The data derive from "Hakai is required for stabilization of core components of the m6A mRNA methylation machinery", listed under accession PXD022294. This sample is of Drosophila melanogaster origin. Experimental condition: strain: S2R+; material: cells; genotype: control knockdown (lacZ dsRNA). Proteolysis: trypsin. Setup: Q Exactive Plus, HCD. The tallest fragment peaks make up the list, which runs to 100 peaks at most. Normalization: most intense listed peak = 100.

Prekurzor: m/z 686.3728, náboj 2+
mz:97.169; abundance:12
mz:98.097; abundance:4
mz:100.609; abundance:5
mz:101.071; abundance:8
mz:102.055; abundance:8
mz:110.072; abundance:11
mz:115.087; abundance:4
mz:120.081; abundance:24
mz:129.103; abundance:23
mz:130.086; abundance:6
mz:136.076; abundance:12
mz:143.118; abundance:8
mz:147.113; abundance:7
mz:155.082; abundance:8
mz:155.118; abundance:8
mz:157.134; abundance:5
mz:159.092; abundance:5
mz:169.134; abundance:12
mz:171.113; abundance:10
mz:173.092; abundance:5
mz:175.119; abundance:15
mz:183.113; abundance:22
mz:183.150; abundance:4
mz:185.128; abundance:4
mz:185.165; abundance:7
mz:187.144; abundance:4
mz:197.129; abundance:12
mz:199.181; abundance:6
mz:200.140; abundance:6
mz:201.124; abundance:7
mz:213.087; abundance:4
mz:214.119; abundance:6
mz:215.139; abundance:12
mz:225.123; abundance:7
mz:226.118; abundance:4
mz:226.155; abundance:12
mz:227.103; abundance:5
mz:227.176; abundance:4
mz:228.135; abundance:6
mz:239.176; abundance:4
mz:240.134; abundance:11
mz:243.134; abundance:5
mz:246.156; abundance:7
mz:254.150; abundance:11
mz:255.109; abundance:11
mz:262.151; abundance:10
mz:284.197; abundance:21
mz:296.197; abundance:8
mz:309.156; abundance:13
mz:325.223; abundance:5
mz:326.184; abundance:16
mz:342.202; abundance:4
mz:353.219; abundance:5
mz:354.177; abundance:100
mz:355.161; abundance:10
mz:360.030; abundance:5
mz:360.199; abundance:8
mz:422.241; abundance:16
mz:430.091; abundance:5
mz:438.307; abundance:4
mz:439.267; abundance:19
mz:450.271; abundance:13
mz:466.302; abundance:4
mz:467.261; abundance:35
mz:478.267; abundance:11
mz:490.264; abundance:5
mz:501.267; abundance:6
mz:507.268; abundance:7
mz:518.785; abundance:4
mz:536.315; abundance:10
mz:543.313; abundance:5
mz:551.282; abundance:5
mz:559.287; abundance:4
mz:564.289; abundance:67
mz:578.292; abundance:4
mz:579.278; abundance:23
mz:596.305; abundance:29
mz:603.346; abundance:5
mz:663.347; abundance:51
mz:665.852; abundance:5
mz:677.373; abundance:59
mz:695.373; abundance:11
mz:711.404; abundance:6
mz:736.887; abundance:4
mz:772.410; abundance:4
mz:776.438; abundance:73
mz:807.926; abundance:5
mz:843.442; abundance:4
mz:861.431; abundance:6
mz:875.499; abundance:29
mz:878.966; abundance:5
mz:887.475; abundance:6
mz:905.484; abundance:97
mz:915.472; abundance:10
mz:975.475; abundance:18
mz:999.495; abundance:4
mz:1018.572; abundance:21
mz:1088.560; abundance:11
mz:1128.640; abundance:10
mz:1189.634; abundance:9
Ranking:
1. GLLINEELLDSR (probable, 90%)
PTMs: none
Formula: C59H102N16O21
Error: -6.9 ppm
Matched intensity: 13%
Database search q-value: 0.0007
Neutral mass: 1370.731 Da
Annotation: y1 = 175.119; y2 = 262.151; y4 = 490.264; y5 = 603.346; y7 = 861.431; y8 = 975.475; y9 = 1088.560; b2 = 171.113; b3 = 284.197; a2 = 143.118; parent-H2O++ = 677.373; imm. E = 102.055